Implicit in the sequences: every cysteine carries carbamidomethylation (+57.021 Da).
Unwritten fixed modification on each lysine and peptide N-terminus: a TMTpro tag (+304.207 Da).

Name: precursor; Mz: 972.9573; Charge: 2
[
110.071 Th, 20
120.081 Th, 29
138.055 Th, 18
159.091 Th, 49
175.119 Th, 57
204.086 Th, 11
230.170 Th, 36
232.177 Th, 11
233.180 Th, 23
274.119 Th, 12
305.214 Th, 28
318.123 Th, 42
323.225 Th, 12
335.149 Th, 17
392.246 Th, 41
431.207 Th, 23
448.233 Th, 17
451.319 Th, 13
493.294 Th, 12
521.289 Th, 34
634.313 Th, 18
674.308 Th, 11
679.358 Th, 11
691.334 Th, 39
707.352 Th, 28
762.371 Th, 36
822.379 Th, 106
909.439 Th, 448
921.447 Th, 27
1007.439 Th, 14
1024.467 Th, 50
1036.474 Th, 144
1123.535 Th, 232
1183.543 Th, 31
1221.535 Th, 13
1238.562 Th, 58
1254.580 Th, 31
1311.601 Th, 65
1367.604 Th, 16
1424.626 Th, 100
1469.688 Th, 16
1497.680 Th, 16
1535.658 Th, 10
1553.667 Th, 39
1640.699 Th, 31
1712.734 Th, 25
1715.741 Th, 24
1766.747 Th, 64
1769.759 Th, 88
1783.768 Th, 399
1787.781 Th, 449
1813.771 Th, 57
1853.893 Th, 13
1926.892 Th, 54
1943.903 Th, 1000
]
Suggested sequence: SEGEDVDFAGWLCR 99%
Modified residues: only the fixed ones
Monoisotopic mass: 1943.9008 Da
Share of listed intensity explained: 45%
Observed mass: 1943.900 Da
Order not fixed by the main ion series: none
Identified fragments:
| m/z | ion |
|---|---|
| 909.439 | y7 |
| 1123.535 | y9 |
| 1036.474 | b7 |
| 822.379 | b5 |
| 1424.626 | y12 |
| 1311.601 | b10 |
| 1238.562 | y10 |
| 175.119 | y1 |
| 1024.467 | y8 |
| 159.091 | imm. W |
| 318.123 | y2-NH3 |
| 392.246 | b1 |
| 1553.667 | y13 |
| 691.334 | y5 |
| 762.371 | y6 |
| 521.289 | b2 |
| 1254.580 | b9 |
| 1183.543 | b8 |
| 120.081 | imm. F |
| 305.214 | intact tag |
| 707.352 | b4 |
| 921.447 | b6 |
| 431.207 | y3-NH3 |
| 634.313 | y4 |
| 448.233 | y3 |
| 335.149 | y2 |
| 1367.604 | y11 |
| 1497.680 | b11 |
| 1469.688 | a11 |
| 1007.439 | y8-NH3 |
| 1221.535 | y10-NH3 |
| 274.119 | int LC |
| 493.294 | a2 |
| 679.358 | a4 |
| 674.308 | y5-NH3 |
| 1535.658 | y13-H2O |

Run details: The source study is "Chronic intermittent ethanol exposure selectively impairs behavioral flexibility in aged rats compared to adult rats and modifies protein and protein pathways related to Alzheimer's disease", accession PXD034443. The biological material was derived from Rattus norvegicus. Recorded for this sample: material: hippocampus; time: aged (70 weeks old at start); tmt mix: ethanol gavage and water gavage rats; fraction: 17. Peptides were produced with trypsin as the protease. Instrument of acquisition: Q Exactive HF.